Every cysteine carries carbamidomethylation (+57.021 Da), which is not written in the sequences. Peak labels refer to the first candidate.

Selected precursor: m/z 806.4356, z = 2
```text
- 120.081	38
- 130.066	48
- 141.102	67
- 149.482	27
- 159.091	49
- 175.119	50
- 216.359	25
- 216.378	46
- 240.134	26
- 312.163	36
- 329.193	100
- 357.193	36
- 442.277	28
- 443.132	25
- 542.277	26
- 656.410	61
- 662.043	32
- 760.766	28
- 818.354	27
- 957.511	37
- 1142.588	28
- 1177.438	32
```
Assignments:
ion	m/z
imm W	159.091
y1	175.119
y3-NH3	312.163
y3	329.193
b3	357.193
y4	442.277
y6	656.410
y8	957.511
y10	1142.588
Suggested sequence: IWGLNAWDTIIPGR
Confidence in the match: confident, 99%
Chemical formula: C76H114N20O19
Theoretical neutral mass: 1610.8569 Da
Precursor mass error: -0.2 ppm
Matched intensity: 49%
Bond coverage: 7 of 13
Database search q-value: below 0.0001
Protein match: Isochorismate synthase MenF (menF, B4EZ43)
Organism: Proteus mirabilis

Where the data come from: Organisms in this study: Candida albicans and Proteus mirabilis HI4320. Sample details: strain: HI4320; medium: KBM cell culture medium; treatment: none (unconditioned medium); time: 5 h. The sample was digested using trypsin. The experiment used Q Exactive HF as its mass spectrometer.